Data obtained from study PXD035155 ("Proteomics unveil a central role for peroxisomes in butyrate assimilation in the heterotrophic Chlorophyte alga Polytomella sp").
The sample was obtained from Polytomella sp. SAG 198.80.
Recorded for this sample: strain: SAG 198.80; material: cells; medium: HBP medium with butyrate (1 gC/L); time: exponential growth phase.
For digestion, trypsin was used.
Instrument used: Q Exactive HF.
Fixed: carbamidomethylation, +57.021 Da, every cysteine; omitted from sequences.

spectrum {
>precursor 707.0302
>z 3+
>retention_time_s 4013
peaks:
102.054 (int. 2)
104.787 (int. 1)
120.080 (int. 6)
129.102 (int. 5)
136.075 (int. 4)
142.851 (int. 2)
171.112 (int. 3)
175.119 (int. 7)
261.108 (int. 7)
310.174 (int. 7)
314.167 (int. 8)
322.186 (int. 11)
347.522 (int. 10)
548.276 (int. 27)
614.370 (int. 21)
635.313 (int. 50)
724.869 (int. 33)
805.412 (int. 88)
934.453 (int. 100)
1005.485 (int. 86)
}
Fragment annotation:
mz,ion
175.119,y1 +R
322.186,y2 +F
548.276,y4 +PE
635.313,y5 +S
805.412,y7 +VA
934.453,y8 +E
1005.485,y9 +A
102.054,a1
171.112,int(VA)
314.167,int(LEA)
120.080,imm. F
What it could be:
- ELCTILEAALAEVASPEFR, 0.90
Chemical formula: C93H151N23O31S
Mass error: +1.0 ppm
Matched intensity: 81%
Bonds covered: 7 of 18
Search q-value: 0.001
Protein match: Pumilio domain-containing protein NOP9 (PPAR00522_LOCUS7727, A0A7S0UYJ8)
Protein positions: 421-439
Order taken from the database: E1-L10, V13-A14, P16-E17